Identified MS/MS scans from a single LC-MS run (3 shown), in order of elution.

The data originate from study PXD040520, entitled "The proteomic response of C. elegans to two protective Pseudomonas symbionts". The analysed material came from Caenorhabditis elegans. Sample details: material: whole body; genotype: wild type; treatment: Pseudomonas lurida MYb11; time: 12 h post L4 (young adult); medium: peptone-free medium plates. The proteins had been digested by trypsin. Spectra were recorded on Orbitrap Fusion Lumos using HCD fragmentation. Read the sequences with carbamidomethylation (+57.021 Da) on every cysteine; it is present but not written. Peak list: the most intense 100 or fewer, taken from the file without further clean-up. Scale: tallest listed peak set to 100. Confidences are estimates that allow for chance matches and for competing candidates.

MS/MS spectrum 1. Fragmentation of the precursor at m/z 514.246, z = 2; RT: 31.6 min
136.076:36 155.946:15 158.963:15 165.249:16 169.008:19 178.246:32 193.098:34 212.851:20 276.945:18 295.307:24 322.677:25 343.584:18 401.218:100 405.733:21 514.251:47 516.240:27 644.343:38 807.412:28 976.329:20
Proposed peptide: GYYKDPER
How sure: 0.99
Identified fragments:
immonium Y: 136.076
a2: 193.098
y5²⁺: 322.677
y3: 401.218
parent²⁺: 514.251
y4: 516.240
y5: 644.343
y6: 807.412

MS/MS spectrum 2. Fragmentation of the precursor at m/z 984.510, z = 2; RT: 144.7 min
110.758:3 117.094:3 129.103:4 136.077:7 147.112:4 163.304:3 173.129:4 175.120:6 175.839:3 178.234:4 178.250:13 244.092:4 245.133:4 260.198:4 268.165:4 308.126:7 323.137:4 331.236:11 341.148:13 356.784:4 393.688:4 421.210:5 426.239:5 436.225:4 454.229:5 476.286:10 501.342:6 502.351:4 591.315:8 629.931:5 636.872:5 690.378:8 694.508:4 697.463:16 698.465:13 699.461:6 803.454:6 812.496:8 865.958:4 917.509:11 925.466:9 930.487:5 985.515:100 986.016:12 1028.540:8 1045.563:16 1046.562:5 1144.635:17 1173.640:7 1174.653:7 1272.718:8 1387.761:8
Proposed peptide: LSYGLNM(+15.99)DFVDPVAVAIK
How sure: 0.90
Identified fragments:
y1-H2O: 129.103
immonium Y: 136.077
y1: 147.112
a2: 173.129
y2: 260.198
internal PVA: 268.165
internal SYG: 308.126
y3: 331.236
b4: 421.210
y5: 501.342
y7: 697.463
y7 iso1: 698.465
y8: 812.496

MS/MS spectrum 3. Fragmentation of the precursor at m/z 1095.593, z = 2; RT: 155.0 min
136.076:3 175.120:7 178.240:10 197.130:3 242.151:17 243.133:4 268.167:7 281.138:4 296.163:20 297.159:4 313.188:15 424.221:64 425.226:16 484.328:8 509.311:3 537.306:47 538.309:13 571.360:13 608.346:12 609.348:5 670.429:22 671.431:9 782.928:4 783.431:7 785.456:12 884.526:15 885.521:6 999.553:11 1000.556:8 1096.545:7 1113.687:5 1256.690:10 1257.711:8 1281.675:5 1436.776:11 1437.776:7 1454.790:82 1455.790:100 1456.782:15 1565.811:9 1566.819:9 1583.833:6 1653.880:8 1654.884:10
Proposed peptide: (-17.03)-QALQLAQPTGSIDVDVSPVLR
How sure: 0.99
Identified fragments:
y1: 175.120
internal PV: 197.130
internal LQ: 242.151
a3: 268.167
b3: 296.163
internal AQP: 297.159
internal ALQ: 313.188
b4: 424.221
b4 iso1: 425.226
y4: 484.328
a5: 509.311
b5: 537.306
b5 iso1: 538.309
y5: 571.360
b6: 608.346
b6 iso1: 609.348
y6: 670.429
y6 iso1: 671.431
y15-H2O²⁺: 782.928
y15-H2O²⁺ iso1: 783.431
y7: 785.456
y8: 884.526
y9: 999.553
y9 iso1: 1000.556
y12: 1256.690
y14-H2O: 1436.776
y14-H2O iso1: 1437.776
y14: 1454.790
y14 iso1: 1455.790
y14 iso2: 1456.782
y16: 1653.880
y16 iso1: 1654.884